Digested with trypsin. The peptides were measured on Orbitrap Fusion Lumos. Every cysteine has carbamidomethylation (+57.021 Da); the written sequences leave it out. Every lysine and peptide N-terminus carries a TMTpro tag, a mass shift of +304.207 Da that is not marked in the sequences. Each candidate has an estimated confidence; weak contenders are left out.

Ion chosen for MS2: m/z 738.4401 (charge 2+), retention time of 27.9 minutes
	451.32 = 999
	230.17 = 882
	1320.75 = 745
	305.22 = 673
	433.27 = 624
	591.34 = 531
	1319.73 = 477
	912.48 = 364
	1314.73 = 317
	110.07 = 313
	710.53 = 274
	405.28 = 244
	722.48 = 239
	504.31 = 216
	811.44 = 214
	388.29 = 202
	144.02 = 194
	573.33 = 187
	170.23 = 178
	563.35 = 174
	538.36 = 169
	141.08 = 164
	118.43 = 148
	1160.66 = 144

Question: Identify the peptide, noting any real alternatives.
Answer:
* QASYGTIK (very strong)

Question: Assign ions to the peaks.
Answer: 305.22 is tag ion, 405.28 is a1, 433.27 is b1, 451.32 is y1, 504.31 is b2, 563.35 is a3, 573.33 is b3-H2O, 591.34 is b3, 722.48 is y4, 912.48 is b6